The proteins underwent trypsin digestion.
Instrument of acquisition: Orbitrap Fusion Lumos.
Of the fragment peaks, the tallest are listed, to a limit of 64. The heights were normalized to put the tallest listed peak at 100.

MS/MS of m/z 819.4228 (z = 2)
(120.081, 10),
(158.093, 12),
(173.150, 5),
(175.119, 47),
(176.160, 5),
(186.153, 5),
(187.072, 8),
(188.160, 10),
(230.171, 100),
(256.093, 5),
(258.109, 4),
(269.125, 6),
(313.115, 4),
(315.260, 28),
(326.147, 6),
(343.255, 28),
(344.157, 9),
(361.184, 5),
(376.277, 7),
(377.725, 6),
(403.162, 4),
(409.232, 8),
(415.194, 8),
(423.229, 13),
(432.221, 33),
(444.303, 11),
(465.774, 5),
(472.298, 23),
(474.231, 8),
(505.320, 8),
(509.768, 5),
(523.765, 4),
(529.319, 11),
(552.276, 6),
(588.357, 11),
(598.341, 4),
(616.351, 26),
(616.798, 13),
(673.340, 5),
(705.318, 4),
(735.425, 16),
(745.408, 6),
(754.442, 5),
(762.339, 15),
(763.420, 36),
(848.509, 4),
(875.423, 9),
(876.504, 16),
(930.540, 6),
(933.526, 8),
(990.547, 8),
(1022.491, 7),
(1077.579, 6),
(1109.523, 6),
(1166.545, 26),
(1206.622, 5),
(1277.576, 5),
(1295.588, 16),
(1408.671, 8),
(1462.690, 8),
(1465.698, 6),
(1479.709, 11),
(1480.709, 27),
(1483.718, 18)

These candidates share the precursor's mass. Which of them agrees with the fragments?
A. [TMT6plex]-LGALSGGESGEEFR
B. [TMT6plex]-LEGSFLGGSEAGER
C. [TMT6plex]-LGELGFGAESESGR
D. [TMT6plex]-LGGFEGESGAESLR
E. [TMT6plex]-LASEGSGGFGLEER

Final answer: B, [TMT6plex]-LEGSFLGGSEAGER.

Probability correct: 99%
Matched peaks:
- tag ion, 230.171
- y1, 175.119
- b5, 763.420
- y4, 432.221
- a1, 315.260
- b1, 343.255
- y12, 1166.545
- b4, 616.351
- b2, 472.298
- y13, 1295.588
- a5, 735.425
- b6, 876.504
- y8, 762.339
- y1-NH3, 158.093
- a4, 588.357
- b3, 529.319
- a2, 444.303
- immonium F, 120.081
- y3-NH3, 344.157
- y9, 875.423
- int(EG), 187.072
- b7, 933.526
- y4-NH3, 415.194
- b8, 990.547
- y10, 1022.491
- b9, 1077.579
- y11, 1109.523
- b5-H2O, 745.408
- y3, 361.184
- b10, 1206.622
- y13-H2O, 1277.576
- b4-H2O, 598.341
- int(EAG), 258.109
- y7, 705.318
- a6, 848.509